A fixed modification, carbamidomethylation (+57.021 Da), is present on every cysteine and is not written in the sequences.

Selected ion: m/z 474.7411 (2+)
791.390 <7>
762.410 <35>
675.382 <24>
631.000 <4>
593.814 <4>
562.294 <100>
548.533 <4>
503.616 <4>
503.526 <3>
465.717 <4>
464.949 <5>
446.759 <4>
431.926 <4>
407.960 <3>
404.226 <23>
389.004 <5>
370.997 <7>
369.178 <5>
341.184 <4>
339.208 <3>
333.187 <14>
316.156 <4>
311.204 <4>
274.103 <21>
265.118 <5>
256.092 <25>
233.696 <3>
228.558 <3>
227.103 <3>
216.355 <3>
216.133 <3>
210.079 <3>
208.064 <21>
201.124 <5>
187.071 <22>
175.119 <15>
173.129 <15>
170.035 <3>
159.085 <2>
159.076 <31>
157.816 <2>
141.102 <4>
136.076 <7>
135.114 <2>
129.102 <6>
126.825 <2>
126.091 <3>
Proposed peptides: {"N(deam)ASLSAAGTR": "high, 99%"}
Modified residues: deamidation on N1; Formula: C37H65N13O16; Error: +0.4 ppm; Matched intensity: 70%; Backbone bonds with an ion: 6 of 9; Precursor neutral mass: 947.468 Da; Order taken from the database: N1-A2, S5-A6, G8-T9
Fragment assignments: 159.076 a2, 173.129 int(SL-CO), 175.119 y1, 187.071 b2, 201.124 int(SL), 256.092 b3-H2O, 274.103 b3, 333.187 y3, 369.178 b4-H2O, 404.226 y4, 562.294 y6, 675.382 y7, 762.410 y8

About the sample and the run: The sample analysed here came from Homo sapiens. The proteins were cleaved with trypsin. Frag. method: HCD.